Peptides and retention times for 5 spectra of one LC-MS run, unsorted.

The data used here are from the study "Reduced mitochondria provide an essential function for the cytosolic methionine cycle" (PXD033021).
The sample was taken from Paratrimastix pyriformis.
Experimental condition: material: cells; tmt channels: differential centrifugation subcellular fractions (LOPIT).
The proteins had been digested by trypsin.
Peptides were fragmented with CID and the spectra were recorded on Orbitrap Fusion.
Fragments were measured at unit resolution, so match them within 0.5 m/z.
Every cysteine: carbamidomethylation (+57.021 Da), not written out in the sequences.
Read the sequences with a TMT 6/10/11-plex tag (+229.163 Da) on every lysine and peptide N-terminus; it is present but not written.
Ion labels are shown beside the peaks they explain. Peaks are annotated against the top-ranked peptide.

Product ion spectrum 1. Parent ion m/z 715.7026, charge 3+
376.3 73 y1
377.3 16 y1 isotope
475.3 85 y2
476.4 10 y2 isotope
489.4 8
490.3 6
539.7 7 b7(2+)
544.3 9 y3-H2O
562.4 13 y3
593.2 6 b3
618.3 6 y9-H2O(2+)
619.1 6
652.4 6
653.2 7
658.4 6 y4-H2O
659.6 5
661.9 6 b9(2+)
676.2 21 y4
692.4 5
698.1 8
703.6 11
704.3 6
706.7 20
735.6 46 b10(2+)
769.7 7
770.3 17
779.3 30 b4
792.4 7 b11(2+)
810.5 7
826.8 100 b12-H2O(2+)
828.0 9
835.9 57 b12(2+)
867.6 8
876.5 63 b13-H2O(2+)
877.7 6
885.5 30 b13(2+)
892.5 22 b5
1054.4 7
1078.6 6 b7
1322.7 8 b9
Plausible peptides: {"ESFWLGEEDFNSVK": "confident, 99%"}
Recorded at 131.8 min

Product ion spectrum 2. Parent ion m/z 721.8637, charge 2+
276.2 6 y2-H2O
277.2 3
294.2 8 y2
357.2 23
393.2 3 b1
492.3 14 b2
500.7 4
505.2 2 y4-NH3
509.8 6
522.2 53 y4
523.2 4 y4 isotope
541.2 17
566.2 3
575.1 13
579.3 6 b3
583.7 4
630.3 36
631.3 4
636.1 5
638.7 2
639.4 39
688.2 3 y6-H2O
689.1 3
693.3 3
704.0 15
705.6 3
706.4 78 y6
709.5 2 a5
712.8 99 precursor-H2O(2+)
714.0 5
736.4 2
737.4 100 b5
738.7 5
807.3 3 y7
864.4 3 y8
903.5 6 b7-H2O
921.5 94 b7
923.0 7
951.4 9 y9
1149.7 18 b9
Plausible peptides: {"YVSGTPSPMQF": "confident, 99%"}
Recorded at 123.2 min

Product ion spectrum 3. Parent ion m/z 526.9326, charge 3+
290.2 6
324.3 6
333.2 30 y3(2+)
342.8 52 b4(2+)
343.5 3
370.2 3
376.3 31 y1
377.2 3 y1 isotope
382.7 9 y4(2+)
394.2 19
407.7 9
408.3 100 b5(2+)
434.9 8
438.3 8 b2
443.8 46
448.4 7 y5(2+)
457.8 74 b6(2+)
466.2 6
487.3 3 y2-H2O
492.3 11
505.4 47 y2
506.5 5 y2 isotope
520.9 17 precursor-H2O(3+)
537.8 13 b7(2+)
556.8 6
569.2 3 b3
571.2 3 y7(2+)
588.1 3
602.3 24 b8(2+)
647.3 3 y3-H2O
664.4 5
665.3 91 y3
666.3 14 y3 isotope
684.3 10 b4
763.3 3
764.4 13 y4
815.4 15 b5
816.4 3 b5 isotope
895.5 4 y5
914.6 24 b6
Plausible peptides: {"AHMDMVCEK": "confident, 99%"}
Recorded at 61.5 min

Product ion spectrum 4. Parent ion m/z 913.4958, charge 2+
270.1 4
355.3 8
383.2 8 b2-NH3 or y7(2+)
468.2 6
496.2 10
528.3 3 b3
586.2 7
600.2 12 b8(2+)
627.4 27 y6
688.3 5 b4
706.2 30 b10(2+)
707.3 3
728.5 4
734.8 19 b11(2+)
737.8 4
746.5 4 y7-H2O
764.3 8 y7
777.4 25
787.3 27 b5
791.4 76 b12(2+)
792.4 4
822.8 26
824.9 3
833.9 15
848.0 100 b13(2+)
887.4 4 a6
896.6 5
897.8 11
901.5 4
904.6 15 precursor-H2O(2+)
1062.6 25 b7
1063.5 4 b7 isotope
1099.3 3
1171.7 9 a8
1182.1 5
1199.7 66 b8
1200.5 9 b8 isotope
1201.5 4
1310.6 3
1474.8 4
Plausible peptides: {"GIQCVQFHPDGLIL": "confident, 99%"}
Recorded at 133.3 min

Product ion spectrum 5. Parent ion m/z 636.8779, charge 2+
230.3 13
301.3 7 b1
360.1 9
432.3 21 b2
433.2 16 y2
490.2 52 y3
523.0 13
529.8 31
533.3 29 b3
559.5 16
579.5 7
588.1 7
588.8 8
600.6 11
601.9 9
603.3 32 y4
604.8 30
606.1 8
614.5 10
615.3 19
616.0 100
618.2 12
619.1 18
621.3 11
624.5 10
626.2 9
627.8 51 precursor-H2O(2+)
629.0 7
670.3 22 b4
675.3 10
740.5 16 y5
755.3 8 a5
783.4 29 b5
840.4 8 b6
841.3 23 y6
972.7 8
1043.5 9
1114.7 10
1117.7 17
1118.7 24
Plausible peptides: {"AMTHLGGK": "confident, 99%"}
Recorded at 53.3 min